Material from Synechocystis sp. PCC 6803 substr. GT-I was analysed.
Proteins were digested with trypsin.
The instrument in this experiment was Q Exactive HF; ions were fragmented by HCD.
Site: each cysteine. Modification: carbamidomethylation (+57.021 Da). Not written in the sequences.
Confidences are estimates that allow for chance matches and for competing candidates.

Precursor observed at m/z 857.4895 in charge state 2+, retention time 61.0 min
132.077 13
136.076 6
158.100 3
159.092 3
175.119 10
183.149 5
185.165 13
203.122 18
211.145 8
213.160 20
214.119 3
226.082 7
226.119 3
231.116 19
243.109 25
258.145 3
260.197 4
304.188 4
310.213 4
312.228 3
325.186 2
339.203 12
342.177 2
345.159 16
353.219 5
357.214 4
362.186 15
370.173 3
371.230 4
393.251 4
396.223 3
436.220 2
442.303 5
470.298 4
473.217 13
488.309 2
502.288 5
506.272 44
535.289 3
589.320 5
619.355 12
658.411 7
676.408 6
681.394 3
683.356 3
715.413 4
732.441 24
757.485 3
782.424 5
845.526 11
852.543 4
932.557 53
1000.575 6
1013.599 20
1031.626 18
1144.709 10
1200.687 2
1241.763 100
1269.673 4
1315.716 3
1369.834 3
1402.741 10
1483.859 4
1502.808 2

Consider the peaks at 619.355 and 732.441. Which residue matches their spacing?
The two peaks differ by 113.086; this matches leucine or isoleucine (L/I), residue mass 113.084.

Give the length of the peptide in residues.
It has 15 residues.

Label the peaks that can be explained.
175.119 y_1+; 506.272 y_4+; 619.355 y_5+; 732.441 y_6+; 845.526 y_7+; 932.557 y_8+; 1031.626 y_9+; 1144.709 y_10+; 1241.763 y_11+; 1483.859 y_13+; 231.116 b_2+; 345.159 b_3+; 473.217 b_4+; 683.356 b_6+; 782.424 b_7+; 715.413 y_6-NH3+; 676.408 y_12-H2O++; 203.122 a_2+; 183.149 internal PL-CO; 211.145 internal PL; 214.119 internal VN; 226.119 internal QP; 243.109 internal NQ; 310.213 internal PLV; 339.203 internal QPL; 342.177 internal VNQ; 136.076 imm Y

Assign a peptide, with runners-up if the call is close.
MVNQPLVSIIIPAYR [confident, 99%]
Probable second peptide in the scan: VLVSDSIDQVGIDILK, charge 2, m/z 857.48; its peaks: 213.160 b_2+; 260.197 y_2+; 312.228 b_3+; 488.309 y_4+; 658.411 y_6+; 757.485 y_7+; 1000.575 y_9+; 1200.687 y_11+; 1315.716 y_12+; 1402.741 y_13+